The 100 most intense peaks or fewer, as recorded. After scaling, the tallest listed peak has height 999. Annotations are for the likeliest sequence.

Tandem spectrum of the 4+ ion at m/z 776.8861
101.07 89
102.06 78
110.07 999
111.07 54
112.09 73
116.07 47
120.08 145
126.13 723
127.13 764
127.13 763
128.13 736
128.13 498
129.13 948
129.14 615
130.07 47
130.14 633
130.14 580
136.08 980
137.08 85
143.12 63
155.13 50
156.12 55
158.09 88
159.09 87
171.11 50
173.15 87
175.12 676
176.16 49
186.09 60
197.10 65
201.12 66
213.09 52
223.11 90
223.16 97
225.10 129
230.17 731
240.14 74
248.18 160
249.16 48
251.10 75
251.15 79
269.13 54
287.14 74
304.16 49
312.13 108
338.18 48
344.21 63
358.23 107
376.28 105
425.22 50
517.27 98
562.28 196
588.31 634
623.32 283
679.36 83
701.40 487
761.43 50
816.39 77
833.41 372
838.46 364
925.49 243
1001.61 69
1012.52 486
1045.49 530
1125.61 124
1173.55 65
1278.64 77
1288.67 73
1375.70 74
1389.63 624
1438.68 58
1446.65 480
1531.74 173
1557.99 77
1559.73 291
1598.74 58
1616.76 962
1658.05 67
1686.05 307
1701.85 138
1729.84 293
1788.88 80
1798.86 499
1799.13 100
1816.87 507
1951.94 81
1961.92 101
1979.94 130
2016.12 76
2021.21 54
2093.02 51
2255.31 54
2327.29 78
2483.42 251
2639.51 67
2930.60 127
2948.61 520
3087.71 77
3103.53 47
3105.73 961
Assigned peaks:
* 175.12 = y1 +R
* 304.16 = y2 +E
* 517.27 = y4 +NV
* 588.31 = y5 +A
* 701.40 = y6 +I
* 838.46 = y7 +H
* 925.49 = y8 +S
* 1012.52 = y9 +S
* 1125.61 = y10 +L
* 1288.67 = y11 +Y
* 1375.70 = y12 +S
* 344.21 = b1 +(+229.16)-N
* 562.28 = b2 +W(+31.99)
* 833.41 = b4 +RD
* 1045.49 = b6 +PD
* 1173.55 = b7 +Q
* 1389.63 = b9 +TD
* 1446.65 = b10 +G
* 1559.73 = b11 +L
* 1616.76 = b12 +G
* 1729.84 = b13 +L
* 1816.87 = b14 +S
* 1979.94 = b15 +Y
* 2093.02 = b16 +L
* 158.09 = y1-NH3
* 287.14 = y2-NH3
* 816.39 = b4-NH3
* 1598.74 = b12-H2O
* 1798.86 = b14-H2O
* 1961.92 = b15-H2O
* 1531.74 = a11
* 1701.85 = a13
* 1788.88 = a14
* 1951.94 = a15
* 143.12 = GL-CO internal
* 171.11 = GL internal
* 186.09 = AN internal
* 197.10 = SH-CO internal
* 201.12 = LS internal
* 213.09 = DP internal
* 223.11 = SY-CO internal
* 223.16 = HI-CO internal
* 225.10 = SH internal
* 251.10 = SY internal
* 251.15 = HI internal
* 312.13 = SSH internal
* 338.18 = SHI internal
* 425.22 = LSSH internal
* 101.07 = Q immonium
* 102.06 = E immonium
* 110.07 = H immonium
* 112.09 = R-NH3 immonium
* 136.08 = Y immonium
* 159.09 = W immonium
* 230.17 = intact tag
* 126.13 = reporter
* 127.13 = reporter
* 127.13 = reporter
* 128.13 = reporter
* 128.13 = reporter
* 129.13 = reporter
* 129.14 = reporter
* 130.14 = reporter
* 130.14 = reporter
* 111.07 = H immonium isotope
* 137.08 = Y immonium isotope
Sequence: (+229.16)-NW(+31.99)RDPDQTDGLGLSYLSSHIANVER 90%
PTMs: a TMT 6/10/11-plex tag on the N-terminus and dioxidation on W2 | Elemental formula: C130[13C]4H207N38[15N]O46 | Protein: Gelsolin (GSN, P06396) | Position in protein: 395-419

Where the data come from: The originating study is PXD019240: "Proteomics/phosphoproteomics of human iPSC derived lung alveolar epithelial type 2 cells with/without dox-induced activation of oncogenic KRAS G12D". This one is from Homo sapiens. Sample conditions: strain: iPSC line with NKX2-1 GFP and SFTPC tdTomato reporters; material: iPSC-derived alveolar epithelial type 2 cells; genotype: doxycycline-inducible KRAS G12D in AAVS1; extract: whole proteome; tmt mix: doxycycline vs vehicle. The enzyme used for digestion was trypsin. These spectra were measured on Q Exactive HF-X. Multiply charged fragments may be listed at their singly charged m/z, since the data were charge-deconvoluted.